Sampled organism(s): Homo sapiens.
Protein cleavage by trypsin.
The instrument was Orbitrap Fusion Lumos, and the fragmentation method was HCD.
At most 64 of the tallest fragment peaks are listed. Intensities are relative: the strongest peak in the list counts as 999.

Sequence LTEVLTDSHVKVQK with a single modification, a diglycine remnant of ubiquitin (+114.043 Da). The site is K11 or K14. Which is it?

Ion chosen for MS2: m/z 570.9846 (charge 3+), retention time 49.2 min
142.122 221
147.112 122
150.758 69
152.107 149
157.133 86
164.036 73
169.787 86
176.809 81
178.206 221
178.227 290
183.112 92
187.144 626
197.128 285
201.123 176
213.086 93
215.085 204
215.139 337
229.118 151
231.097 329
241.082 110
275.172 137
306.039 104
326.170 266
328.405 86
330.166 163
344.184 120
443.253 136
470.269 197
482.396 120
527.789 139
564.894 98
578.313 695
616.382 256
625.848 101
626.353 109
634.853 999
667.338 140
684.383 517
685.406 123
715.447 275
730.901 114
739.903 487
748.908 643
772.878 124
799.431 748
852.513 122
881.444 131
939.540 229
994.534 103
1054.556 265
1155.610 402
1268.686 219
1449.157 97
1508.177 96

ion(s): y1 at 147.112 and y2 at 275.172 | fits: K11 | does not fit: K14. The peptide is LTEVLTDSHVK(+114.04)VQK, with the modification on K11.

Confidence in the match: 98%
Matched peaks:
147.11 y1
187.14 a2
197.13 b2-18
201.12 internal-EV-28
213.09 internal-TE-18
215.14 b2
229.12 internal-EV
231.10 internal-TE
275.17 y2
326.17 b3-18
330.17 internal-TEV
344.18 b3
443.25 b4
470.27 y7^2
527.79 y8^2
578.31 y9^2
616.38 y4
625.85 y10-18^2
626.35 y10-18^2 13C
634.85 y10^2
684.38 y11^2
715.45 y5
739.90 y12-18^2
748.91 y12^2
799.43 y13^2
852.51 y6
939.54 y7
1054.56 y8
1155.61 y9
1268.69 y10